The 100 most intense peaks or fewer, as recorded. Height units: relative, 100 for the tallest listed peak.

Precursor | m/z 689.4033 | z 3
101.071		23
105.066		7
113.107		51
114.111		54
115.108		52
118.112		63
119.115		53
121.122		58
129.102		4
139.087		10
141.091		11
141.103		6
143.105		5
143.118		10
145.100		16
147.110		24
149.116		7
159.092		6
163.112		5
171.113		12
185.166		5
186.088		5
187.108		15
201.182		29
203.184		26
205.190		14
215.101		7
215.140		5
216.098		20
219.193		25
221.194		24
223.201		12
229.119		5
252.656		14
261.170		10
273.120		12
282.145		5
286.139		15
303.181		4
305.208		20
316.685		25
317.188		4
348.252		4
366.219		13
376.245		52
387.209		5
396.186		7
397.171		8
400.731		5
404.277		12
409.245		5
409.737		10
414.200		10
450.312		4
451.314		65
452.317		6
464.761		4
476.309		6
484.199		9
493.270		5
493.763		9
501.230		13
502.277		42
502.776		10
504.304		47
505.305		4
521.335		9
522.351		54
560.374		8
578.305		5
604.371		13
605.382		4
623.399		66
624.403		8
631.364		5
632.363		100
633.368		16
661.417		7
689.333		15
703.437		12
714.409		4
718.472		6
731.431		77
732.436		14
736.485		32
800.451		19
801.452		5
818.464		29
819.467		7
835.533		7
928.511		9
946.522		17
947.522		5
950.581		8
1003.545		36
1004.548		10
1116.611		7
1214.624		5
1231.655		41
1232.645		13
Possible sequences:
  [+304.2054]-AQQVSQGLDVLTAK[+304.2054] [near certain, 99%]
Precursor mass error: -5.4 ppm; Explained intensity: 70%; Cleavages seen: 13 of 13; Precursor neutral mass: 2065.188 Da
Fragment matches: imm(Q) = 101.07, reporter = 113.11, reporter = 114.11, reporter = 115.11, reporter = 118.11, reporter = 119.12, reporter = 121.12, internal-GL-CO = 143.12, internal-GL = 171.11, internal-QG = 186.09, internal-VS = 187.11, internal-DV = 215.10, internal-SQ = 216.10, internal-SQG = 273.12, internal-GLD = 286.14, whole tag = 305.21, a1 = 348.25, b1 = 376.25, y1 = 451.31, y1 isotope = 452.32, a2 = 476.31, b2 = 504.30, b2 isotope = 505.31, y2 = 522.35, a3 = 604.37, y3-H2O = 605.38, y3 = 623.40, y3 isotope = 624.40, b3 = 632.36, b3 isotope = 633.37, a4 = 703.44, b4-NH3 = 714.41, y4-H2O = 718.47, b4 = 731.43, b4 isotope = 732.44, y4 = 736.49, b5-H2O = 800.45, b5-H2O isotope = 801.45, b5 = 818.46, b5 isotope = 819.47, b6-H2O = 928.51, b6 = 946.52, b6 isotope = 947.52, y6 = 950.58, b7 = 1003.55, b7 isotope = 1004.55, b8 = 1116.61, b9-NH3 = 1214.62, b9 = 1231.66

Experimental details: The sample was taken from Capra hircus. The sample: strain: Anhui white goat; material: ovary; itraq mix: prepubertal and pubertal ovaries. Proteolysis was carried out with trypsin. Instrument used: Q Exactive HF.